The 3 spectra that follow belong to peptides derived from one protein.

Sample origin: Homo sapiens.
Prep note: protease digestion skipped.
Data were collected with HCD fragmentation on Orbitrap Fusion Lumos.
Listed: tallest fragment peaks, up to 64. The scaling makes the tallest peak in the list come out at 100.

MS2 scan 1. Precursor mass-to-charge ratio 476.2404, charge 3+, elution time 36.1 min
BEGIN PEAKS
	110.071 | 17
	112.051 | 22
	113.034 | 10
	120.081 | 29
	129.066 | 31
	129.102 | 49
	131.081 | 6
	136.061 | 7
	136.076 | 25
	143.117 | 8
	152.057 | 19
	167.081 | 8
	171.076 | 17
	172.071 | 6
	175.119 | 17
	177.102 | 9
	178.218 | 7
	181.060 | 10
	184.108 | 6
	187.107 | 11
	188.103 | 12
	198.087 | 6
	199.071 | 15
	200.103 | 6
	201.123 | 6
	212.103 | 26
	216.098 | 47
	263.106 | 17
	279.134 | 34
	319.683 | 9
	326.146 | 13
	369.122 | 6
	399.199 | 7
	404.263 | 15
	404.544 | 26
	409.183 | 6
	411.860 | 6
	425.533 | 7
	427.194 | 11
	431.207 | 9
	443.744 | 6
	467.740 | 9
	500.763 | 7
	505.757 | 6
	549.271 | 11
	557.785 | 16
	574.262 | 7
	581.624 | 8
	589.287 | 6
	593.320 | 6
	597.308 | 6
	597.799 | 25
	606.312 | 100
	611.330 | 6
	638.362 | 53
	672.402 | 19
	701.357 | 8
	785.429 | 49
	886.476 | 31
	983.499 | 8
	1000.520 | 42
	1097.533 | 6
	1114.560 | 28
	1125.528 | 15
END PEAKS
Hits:
- TNPNNTFYATKR	99%
Assignments:
ion	m/z
imm. F	120.08
imm. Y	136.08
y1+	175.12
internal-NP-CO	184.11
a2+	188.10
b2-H2O+	198.09
b2-NH3+	199.07
internal-NP	212.10
b2+	216.10
y5++	319.68
internal-NPN	326.15
a4+	399.20
y3+	404.26
y10+++	404.54
b4-H2O+	409.18
b4+	427.19
y7++	443.74
y8++	500.76
y9-NH3++	549.27
y9++	557.79
internal-PNNTF	574.26
y10-H2O++	597.31
y10-NH3++	597.80
y10++	606.31
y5+	638.36
y6+	785.43
y7+	886.48
y8-NH3+	983.50
y8+	1000.52
y9-NH3+	1097.53
y9+	1114.56

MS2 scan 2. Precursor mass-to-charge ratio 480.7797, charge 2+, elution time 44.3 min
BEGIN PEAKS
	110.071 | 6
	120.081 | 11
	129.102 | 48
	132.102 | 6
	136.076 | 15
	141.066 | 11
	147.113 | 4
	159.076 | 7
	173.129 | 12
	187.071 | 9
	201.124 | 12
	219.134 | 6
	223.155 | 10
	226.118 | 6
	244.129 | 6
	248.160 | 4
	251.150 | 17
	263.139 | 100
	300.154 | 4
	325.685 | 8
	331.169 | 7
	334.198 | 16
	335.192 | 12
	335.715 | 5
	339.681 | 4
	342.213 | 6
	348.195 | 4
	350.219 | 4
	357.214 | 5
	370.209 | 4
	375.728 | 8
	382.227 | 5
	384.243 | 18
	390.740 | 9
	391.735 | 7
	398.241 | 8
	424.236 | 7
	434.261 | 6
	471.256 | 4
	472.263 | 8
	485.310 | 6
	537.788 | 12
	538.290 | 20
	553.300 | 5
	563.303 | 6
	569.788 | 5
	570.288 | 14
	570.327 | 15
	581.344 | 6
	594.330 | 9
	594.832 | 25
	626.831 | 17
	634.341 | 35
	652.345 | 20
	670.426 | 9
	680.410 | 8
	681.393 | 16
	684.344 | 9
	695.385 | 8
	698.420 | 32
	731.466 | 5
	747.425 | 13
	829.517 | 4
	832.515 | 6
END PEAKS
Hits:
- KDIKNVPF	99%
Assignments:
ion	m/z
imm. F	120.08
b2-H2O+	226.12
b2+	244.13
y2+	263.14
internal-KNV	342.21
b3+	357.21
b7++	398.24
internal-DIKN	471.26
prec-NH3++	472.26
b4+	485.31
b5-H2O+	581.34
a6+	670.43
b6-H2O+	680.41
b6-NH3+	681.39
b6+	698.42
Likely interfering peptide: PNKQNLIAEVSTK, charge 3, m/z 481.27; its peaks: y1+ 147.11, y2+ 248.16, y3+ 335.19, y4+ 434.26, y5+ 563.30, y6+ 634.34, b6+ 695.39, y7+ 747.43

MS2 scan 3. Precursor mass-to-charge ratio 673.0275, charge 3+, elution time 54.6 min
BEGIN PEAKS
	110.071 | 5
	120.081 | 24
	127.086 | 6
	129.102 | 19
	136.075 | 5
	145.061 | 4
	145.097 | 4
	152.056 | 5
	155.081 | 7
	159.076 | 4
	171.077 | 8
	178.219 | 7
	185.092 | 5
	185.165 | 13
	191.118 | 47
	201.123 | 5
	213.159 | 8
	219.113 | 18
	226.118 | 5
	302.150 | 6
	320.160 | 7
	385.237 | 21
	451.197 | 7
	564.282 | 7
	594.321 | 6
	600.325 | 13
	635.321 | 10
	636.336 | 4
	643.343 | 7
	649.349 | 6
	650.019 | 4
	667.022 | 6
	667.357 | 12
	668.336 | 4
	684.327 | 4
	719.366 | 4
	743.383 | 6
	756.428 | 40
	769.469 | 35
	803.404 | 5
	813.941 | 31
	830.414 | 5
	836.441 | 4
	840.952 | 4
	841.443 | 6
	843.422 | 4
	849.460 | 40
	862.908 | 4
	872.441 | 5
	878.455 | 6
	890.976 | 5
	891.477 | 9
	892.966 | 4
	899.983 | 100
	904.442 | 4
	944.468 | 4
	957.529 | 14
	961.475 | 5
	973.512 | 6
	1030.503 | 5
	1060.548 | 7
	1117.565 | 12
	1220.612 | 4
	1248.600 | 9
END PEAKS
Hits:
- AFTADGERLVGMPAKRQAV	99%
Assignments:
ion	m/z
imm. F	120.08
internal-LV-CO	185.17
a2+	191.12
internal-LV	213.16
b2+	219.11
b3-H2O+	302.15
b3+	320.16
y7++	385.24
y17+++	600.33
y18+++	649.35
prec-H2O+++	667.02
prec-NH3+++	667.36
y14++	756.43
y7+	769.47
y15++	813.94
y16-NH3++	840.95
y16++	849.46
y17-H2O++	890.98
y17-NH3++	891.48
y17++	899.98
y9+	957.53
b9+	961.48
y18++	973.51
b10+	1060.55
b11+	1117.57
a12+	1220.61
b12+	1248.60

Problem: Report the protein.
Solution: Stress-70 protein, mitochondrial (HSPA9, P38646).

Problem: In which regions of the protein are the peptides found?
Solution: AFTADGERLVGMPAKRQAV (92-110), TNPNNTFYATKR (111-122), KDIKNVPF (135-142).

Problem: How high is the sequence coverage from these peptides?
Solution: 39 of 679 amino acid residues (6%).